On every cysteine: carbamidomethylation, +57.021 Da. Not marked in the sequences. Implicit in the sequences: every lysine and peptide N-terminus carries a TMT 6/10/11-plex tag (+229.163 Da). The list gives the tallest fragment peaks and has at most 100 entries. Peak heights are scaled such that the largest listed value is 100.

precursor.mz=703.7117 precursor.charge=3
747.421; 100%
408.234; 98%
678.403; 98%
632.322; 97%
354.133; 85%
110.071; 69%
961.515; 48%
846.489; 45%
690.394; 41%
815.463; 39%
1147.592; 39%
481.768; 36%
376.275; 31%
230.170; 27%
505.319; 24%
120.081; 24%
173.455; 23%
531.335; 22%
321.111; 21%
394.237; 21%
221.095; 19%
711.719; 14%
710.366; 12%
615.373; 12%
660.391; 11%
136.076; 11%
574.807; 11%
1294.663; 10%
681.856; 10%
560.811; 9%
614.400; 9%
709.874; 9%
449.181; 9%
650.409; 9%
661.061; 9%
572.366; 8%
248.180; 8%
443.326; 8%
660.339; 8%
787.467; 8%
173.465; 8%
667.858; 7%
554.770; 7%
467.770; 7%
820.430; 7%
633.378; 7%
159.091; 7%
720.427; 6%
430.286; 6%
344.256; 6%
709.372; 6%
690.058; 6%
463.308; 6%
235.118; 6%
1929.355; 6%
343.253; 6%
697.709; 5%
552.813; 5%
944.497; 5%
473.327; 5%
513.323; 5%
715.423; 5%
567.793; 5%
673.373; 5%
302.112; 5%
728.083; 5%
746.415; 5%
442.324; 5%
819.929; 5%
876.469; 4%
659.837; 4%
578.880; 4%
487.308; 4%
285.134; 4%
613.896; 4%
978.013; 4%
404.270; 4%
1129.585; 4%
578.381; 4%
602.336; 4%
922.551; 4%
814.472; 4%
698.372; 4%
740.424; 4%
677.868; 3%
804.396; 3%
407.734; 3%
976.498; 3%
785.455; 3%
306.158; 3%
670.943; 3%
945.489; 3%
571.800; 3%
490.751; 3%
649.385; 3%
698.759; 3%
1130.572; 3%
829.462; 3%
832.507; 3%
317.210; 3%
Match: TVTFHFWDVGGQEK, probability 99%
PTMs: only the fixed ones; Elemental formula: C93[13C]8H147N21[15N]2O26; Share of listed intensity explained: 68%; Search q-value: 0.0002; Protein match: ADP-ribosylation factor-like protein 4A (ARL4A, P40617); Precursor neutral mass: 2108.113 Da; Residues whose order the peaks leave open: T1-V2
Annotated peaks: 747.42 (y5), 408.23 (b5++), 678.40 (b4), 632.32 (b8++), 110.07 (H immonium), 961.52 (y7), 846.49 (y6), 690.39 (y4), 815.46 (b5), 1147.59 (y8), 481.77 (b6++), 376.28 (y1), 230.17 (intact tag), 505.32 (y2), 120.08 (F immonium), 531.34 (b3), 710.37 (b10++), 615.37 (y3-H2O), 660.39 (b4-H2O), 574.81 (b7++), 1294.66 (y9), 681.86 (b9++), 449.18 (internal FWD), 650.41 (a4), 787.47 (a5), 633.38 (y3), 159.09 (W immonium), 430.29 (b2), 697.71 (precursor-H2O+++), 944.50 (y7-NH3), 513.32 (b3-H2O), 673.37 (y4-NH3), 302.11 (internal WD), 487.31 (y2-H2O), 285.13 (internal FH), 1129.59 (y8-H2O), 1130.57 (y8-NH3), 829.46 (y6-NH3)

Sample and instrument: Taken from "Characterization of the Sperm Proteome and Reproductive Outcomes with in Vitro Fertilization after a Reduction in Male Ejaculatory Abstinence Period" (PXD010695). Sample source (organism): Homo sapiens. Sample details: material: sperm from semen; clinical group: normal. For digestion, trypsin was used. The peptide ions were fragmented by HCD; the mass spectrometer was Orbitrap Fusion.